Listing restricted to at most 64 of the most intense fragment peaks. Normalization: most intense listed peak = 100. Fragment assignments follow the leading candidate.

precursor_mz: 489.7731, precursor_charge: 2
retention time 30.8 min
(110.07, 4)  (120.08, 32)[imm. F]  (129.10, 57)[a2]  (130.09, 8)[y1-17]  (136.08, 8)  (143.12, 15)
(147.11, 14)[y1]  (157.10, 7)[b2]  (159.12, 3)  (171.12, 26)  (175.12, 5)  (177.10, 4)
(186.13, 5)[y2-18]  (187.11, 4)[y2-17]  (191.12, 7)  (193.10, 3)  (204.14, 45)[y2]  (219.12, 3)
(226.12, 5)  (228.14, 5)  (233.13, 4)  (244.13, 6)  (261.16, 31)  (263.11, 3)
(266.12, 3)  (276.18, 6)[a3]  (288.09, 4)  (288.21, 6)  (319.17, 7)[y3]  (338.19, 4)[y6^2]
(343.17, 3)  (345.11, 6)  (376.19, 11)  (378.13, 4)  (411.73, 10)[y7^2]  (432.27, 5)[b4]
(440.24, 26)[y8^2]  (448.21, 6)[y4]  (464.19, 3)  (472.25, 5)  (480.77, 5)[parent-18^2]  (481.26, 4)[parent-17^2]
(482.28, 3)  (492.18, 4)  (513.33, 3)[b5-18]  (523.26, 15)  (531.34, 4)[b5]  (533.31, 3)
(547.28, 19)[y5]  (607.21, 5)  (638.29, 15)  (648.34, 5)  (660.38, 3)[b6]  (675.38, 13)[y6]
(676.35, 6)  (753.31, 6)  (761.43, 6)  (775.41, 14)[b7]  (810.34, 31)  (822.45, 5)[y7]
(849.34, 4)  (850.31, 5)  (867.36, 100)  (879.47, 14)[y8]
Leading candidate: VGFKVEDGK 99%
Modifications: none
Elemental formula: C44H71N11O14
Precursor mass error: +13.7 ppm
Share of listed intensity explained: 46%
Order not shown by the fragments: none
Likely co-fragmented peptide: LGGDDFDNK/2 at m/z 490.73, with b2 171.12, b3 228.14, y2 261.16, b4 343.17, y3 376.19, y4 523.26, y5 638.29, y6 753.31, y7 810.34, y8 867.36

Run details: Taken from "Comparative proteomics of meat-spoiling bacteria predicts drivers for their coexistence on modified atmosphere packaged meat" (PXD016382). Experimental condition: material: bacterial cells; medium: meat simulation medium; time: exponential growth phase. The enzyme used for digestion was trypsin. MS2 spectra: HCD, acquired on Q Exactive HF-X.